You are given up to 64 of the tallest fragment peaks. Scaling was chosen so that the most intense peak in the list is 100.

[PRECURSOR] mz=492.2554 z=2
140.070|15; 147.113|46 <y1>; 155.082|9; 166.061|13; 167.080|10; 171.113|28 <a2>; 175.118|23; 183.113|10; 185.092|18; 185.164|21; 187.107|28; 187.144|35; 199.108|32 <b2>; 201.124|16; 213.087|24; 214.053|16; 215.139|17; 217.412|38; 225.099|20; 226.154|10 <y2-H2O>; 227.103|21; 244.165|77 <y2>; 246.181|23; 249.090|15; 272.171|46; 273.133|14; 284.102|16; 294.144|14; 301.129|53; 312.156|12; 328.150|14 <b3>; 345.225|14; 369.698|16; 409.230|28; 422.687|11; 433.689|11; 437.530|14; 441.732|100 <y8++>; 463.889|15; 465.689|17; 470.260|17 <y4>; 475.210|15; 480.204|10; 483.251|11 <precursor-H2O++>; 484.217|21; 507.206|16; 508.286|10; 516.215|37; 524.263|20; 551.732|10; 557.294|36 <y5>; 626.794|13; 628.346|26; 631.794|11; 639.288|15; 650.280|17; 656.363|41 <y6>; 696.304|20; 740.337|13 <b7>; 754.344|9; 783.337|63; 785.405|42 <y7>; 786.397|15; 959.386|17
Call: TPEVSPEPK (prob. 99%)
Error: -0.9 ppm | Explained intensity: 32% | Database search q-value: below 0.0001 | Protein: 26S proteasome non-ATPase regulatory subunit 1 (PSMD1, A0AAA9TQK0) | Species: Bos taurus | Precursor neutral mass: 982.496 Da | Order not fixed by the main ion series: P6-E7
Apparently also in the isolation window: ETVITM(+15.99)SGDDHPR (3+), giving y1 175.118; y2 272.171; y3 409.230; y5 639.288; y6 696.304; y7 783.337

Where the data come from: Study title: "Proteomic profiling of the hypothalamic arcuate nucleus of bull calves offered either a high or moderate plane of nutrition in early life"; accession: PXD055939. organism=Bos taurus. Recorded for this sample: material: hypothalamic arcuate nucleus. Proteins were subjected to digestion with trypsin. Tandem mass spectra were obtained on Q Exactive HF by means of HCD fragmentation.